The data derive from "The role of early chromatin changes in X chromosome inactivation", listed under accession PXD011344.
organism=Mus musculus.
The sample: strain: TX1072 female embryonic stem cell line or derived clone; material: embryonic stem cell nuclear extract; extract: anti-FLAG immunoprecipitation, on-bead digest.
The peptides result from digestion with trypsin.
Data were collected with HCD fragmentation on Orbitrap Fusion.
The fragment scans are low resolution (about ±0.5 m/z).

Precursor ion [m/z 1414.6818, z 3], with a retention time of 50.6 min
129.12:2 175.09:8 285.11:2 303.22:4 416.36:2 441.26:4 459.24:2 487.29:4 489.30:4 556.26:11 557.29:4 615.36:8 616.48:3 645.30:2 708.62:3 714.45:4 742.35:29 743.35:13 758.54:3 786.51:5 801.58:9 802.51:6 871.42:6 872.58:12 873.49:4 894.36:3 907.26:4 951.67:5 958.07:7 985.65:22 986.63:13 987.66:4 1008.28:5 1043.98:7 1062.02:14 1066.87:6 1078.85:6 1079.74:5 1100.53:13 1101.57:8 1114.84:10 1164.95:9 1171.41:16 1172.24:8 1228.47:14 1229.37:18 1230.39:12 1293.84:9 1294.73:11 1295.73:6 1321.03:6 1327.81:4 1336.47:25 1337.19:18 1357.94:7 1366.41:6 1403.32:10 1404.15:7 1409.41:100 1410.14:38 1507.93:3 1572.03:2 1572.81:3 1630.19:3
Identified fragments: y_1 at 175.09, b_2 at 285.11, y_2 at 303.22, y_3 at 416.36, b_3 at 441.26, y_4 at 487.29, b_4 at 556.26, b_4 iso1 at 557.29, y_5 at 615.36, y_5 iso1 at 616.48, y_6 at 714.45, b_6 at 742.35, b_6 iso1 at 743.35, y_14^2 at 786.51, y_7 at 801.58, b_7 at 871.42, y_8 at 872.58, y_8 iso1 at 873.49, y_17^2 at 951.67, b_15^2 at 958.07, y_9 at 985.65, y_9 iso1 at 986.63, y_18^2 at 1008.28, b_9 or y_10 at 1100.53, b_18^2 at 1114.84, y_21^2 at 1164.95, b_19^2 at 1171.41, b_20^2 or y_22^2 at 1228.47, y_12 at 1294.73, y_12 iso1 at 1295.73, b_22^2 at 1336.47, y_24^2 at 1357.94
Likeliest peptide: FHRDADETKEWIEEKNQALNTDNYGHDLASVQALQR (confidence 99%)
PTMs: none | Calculated mass: 4241.0162 Da | Intensity explained: 48% | Cleavages seen: 20 of 35 | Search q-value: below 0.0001 | Order taken from the database: F1-H2, A5-D6, T8-I12, E13-K15, N16-A18, N20-D22, N23-Y24, G25-D27